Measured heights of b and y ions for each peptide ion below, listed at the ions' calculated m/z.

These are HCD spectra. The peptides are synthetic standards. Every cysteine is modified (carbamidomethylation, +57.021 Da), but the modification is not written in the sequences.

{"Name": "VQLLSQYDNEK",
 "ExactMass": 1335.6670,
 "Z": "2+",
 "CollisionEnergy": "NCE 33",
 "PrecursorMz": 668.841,
 "MZ": [147.1128, 228.1343, 276.1554, 341.2183, 390.1983, 442.1932, 505.2253, 668.2886, 796.3472, 832.4564, 883.3792, 947.4833, 996.4633, 1109.5474],
 "int": [15.6, 100.0, 2.9, 33.2, 13.3, 3.3, 13.8, 14.1, 9.5, 9.3, 65.3, 10.5, 41.3, 61.2],
 "ion": ["y1", "b2", "y2", "b3", "y3", "y7(2+)", "y4", "y5", "y6", "b7", "y7", "b8", "y8", "y9"]}

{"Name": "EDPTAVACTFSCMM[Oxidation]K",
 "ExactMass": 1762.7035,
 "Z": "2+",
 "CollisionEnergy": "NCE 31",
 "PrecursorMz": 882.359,
 "MZ": [147.1128, 245.0768, 294.1482, 443.1772, 460.6874, 514.2144, 613.2828, 661.2740, 684.3199, 760.3242, 817.8377, 819.3198, 844.3505, 1080.3981, 1151.4352, 1519.6412],
 "int": [100.0, 36.2, 54.7, 14.3, 7.6, 80.4, 77.2, 16.7, 34.5, 16.0, 6.7, 9.7, 8.5, 4.7, 4.5, 5.2],
 "ion": ["y1", "b2", "y2", "b4", "y7(2+)", "b5", "b6", "y11(2+)", "b7", "y13(2+)", "y14(2+)", "y6", "b8", "y8", "y9", "y13"]}

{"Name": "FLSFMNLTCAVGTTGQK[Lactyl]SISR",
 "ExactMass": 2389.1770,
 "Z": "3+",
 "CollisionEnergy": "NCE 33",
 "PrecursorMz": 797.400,
 "MZ": [175.1190, 261.1598, 262.1510, 462.2671, 662.3832, 847.4632, 1049.5586, 1106.5801],
 "int": [91.0, 62.0, 42.2, 50.4, 24.3, 100.0, 27.3, 77.4],
 "ion": ["y1", "b2", "y2", "y4", "y5", "y7", "y9", "y10"]}

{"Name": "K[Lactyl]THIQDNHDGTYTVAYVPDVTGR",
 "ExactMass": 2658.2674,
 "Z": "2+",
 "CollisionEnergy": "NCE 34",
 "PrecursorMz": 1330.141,
 "MZ": [175.1190, 232.1404, 333.1881, 432.2565, 439.2299, 547.2834, 552.3140, 644.3362, 680.3726, 743.4046, 795.3995, 906.4680, 909.4424, 977.5051, 1046.5013, 1076.5735, 1161.5283, 1177.6212, 1179.5591, 1340.6844, 1441.7322, 1482.6608, 1498.7537, 1613.7805, 1750.8395, 1753.8140, 1864.8824],
 "int": [8.8, 8.0, 12.8, 45.6, 39.7, 4.7, 22.3, 100.0, 5.8, 20.9, 13.9, 20.0, 7.2, 30.7, 7.5, 7.0, 20.9, 10.8, 5.4, 8.7, 5.6, 5.1, 30.0, 12.1, 5.9, 4.6, 8.9],
 "ion": ["y1", "y2", "y3", "y4", "b3", "y5", "b4", "y6", "b5", "y7", "b6", "y8", "b7", "y9", "b8", "y10", "b9", "y11", "y21(2+)", "y12", "y13", "b12", "y14", "y15", "y16", "b15", "y17"]}

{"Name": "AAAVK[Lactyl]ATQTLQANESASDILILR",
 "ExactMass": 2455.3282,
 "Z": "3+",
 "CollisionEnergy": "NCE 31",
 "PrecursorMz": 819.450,
 "MZ": [143.0815, 175.1190, 214.1186, 288.2030, 313.1870, 343.1976, 401.2871, 457.7507, 494.2953, 513.3031, 514.3712, 578.3220, 627.4552, 651.3566, 685.3879, 735.3834, 742.4822, 813.4465, 829.5142, 900.5513, 914.4942, 987.5833, 1027.5782, 1116.6259, 1155.6368, 1230.6688, 1301.7059, 1429.7645],
 "int": [78.2, 100.0, 79.2, 54.9, 33.0, 61.5, 23.1, 50.2, 5.1, 25.2, 37.2, 8.4, 79.5, 1.6, 58.1, 38.7, 10.5, 39.7, 64.6, 63.7, 33.2, 80.0, 2.8, 36.8, 3.6, 32.7, 30.7, 8.5],
 "ion": ["b2", "y1", "b3", "y2", "b4", "b7(2+)", "y3", "b9(2+)", "y9(2+)", "b5", "y4", "b11(2+)", "y5", "y12(2+)", "b7", "b14(2+)", "y6", "b8", "y7", "y8", "b9", "y9", "b10", "y10", "b11", "y11", "y12", "y13"]}

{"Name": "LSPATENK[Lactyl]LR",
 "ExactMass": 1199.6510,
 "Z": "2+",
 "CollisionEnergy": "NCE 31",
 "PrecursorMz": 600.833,
 "MZ": [175.1190, 201.1234, 288.2030, 298.1761, 416.7298, 452.2484, 488.3191, 500.7747, 544.2908, 599.3035, 602.3621, 713.3464, 731.4046, 832.4523, 903.4894, 913.4625, 1000.5422, 1087.5742],
 "int": [15.6, 11.4, 6.3, 1.4, 1.0, 2.1, 1.9, 100.0, 6.1, 0.1, 15.1, 0.7, 12.6, 55.4, 31.6, 1.6, 31.8, 2.6],
 "ion": ["y1", "b2", "y2", "b3", "y6(2+)", "y7(2+)", "y3", "y8(2+)", "y9(2+)", "b6", "y4", "b7", "y5", "y6", "y7", "b8", "y8", "y9"]}

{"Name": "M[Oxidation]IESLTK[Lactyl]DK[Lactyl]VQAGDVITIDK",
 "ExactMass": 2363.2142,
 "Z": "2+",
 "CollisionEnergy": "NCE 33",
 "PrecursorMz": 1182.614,
 "MZ": [147.1128, 261.1267, 262.1397, 375.2238, 390.1693, 476.2715, 477.2014, 589.3555, 688.4240, 860.4724, 931.5095, 1059.5681, 1158.6365, 1358.7526, 1473.7795],
 "int": [23.4, 72.3, 43.5, 26.6, 72.0, 100.0, 32.5, 38.0, 24.5, 34.3, 34.7, 33.3, 27.2, 17.4, 21.6],
 "ion": ["y1", "b2", "y2", "y3", "b3", "y4", "b4", "y5", "y6", "y8", "y9", "y10", "y11", "y12", "y13"]}

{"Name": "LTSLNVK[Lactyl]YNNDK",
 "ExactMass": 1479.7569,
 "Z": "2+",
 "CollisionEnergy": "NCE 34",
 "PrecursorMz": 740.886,
 "MZ": [147.1128, 215.1390, 262.1397, 302.1711, 376.1827, 490.2256, 628.3665, 653.2889, 853.4050, 952.4734, 1066.5164, 1179.6005, 1266.6324, 1367.6802],
 "int": [14.1, 27.8, 11.6, 9.4, 21.0, 41.5, 3.7, 82.8, 100.0, 41.6, 72.3, 16.1, 40.6, 4.8],
 "ion": ["y1", "b2", "y2", "b3", "y3", "y4", "b6", "y5", "y6", "y7", "y8", "y9", "y10", "y11"]}

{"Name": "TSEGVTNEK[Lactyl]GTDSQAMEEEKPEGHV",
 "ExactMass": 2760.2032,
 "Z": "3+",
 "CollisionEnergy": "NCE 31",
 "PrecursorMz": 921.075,
 "MZ": [189.0870, 255.1452, 312.1666, 333.6821, 375.1510, 398.2034, 441.2092, 474.2195, 527.2460, 538.2620, 592.7662, 666.3569, 689.3101, 692.3141, 735.8301, 793.3436, 795.3995, 872.3782, 924.4421, 972.4362, 1053.4847, 1075.4902, 1093.9790, 1144.5028, 1176.5378, 1184.5253, 1222.5477, 1255.5624, 1577.6925, 1585.6799],
 "int": [55.7, 20.7, 43.9, 10.9, 100.0, 14.3, 2.4, 60.8, 34.7, 94.4, 13.0, 21.2, 27.1, 16.0, 4.8, 44.2, 11.0, 63.6, 9.4, 50.6, 25.5, 4.0, 28.0, 81.8, 10.6, 20.2, 3.7, 37.6, 3.1, 6.4],
 "ion": ["b2", "y2", "y3", "y6(2+)", "b4", "y7(2+)", "y4", "b5", "y9(2+)", "y5", "y10(2+)", "y6", "b7", "y12(2+)", "y13(2+)", "y14(2+)", "y7", "y16(2+)", "y8", "y17(2+)", "y9", "b10", "y19(2+)", "y20(2+)", "b11", "y10", "y22(2+)", "y11", "b15", "y14"]}

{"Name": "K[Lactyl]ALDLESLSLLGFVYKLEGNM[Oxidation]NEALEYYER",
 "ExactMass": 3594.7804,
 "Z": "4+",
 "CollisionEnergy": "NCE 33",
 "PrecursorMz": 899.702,
 "MZ": [175.1190, 272.1605, 385.2445, 500.2715, 613.3555, 752.8223, 829.4302, 942.5142, 1019.4648, 1029.5463, 1142.6304, 1312.7358],
 "int": [64.1, 8.5, 100.0, 66.8, 13.1, 12.7, 18.9, 35.6, 9.2, 12.0, 31.9, 24.4],
 "ion": ["y1", "b2", "b3", "b4", "b5", "y12(2+)", "b7", "b8", "y16(2+)", "b9", "b10", "b12"]}

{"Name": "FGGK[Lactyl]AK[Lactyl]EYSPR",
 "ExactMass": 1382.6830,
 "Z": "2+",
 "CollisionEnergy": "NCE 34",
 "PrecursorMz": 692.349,
 "MZ": [175.1190, 205.0972, 262.1186, 272.1717, 359.2037, 426.2165, 462.2347, 522.2671, 533.2719, 561.7931, 651.3097, 733.3879, 851.4258, 922.4629, 1122.5790, 1179.6005, 1236.6219],
 "int": [12.0, 14.5, 5.2, 24.9, 26.1, 1.6, 12.5, 30.4, 3.9, 3.4, 42.3, 1.6, 58.6, 100.0, 8.0, 14.1, 19.9],
 "ion": ["y1", "b2", "b3", "y2", "y3", "y6(2+)", "b4", "y4", "b5", "y8(2+)", "y5", "b6", "y6", "y7", "y8", "y9", "y10"]}

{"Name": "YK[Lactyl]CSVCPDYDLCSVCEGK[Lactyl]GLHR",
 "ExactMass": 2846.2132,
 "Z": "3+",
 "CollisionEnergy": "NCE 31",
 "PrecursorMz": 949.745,
 "MZ": [175.1190, 241.6453, 312.1779, 364.1867, 370.2141, 425.2619, 482.2834, 607.8010, 623.2494, 682.3995, 737.3049, 739.4210, 801.8718, 868.4636, 940.9169, 1214.5946, 1268.5286, 1337.0580, 1487.7094, 1602.7363, 1880.8265],
 "int": [37.5, 1.4, 18.2, 100.0, 0.8, 9.9, 14.4, 2.8, 2.0, 3.2, 6.4, 26.7, 1.3, 13.6, 7.6, 2.4, 7.5, 3.5, 1.1, 14.4, 2.4],
 "ion": ["y1", "y4(2+)", "y2", "b2", "y6(2+)", "y3", "y4", "y10(2+)", "b9(2+)", "y5", "b11(2+)", "y6", "y13(2+)", "y7", "y15(2+)", "y10", "b20(2+)", "b21(2+)", "y12", "y13", "y15"]}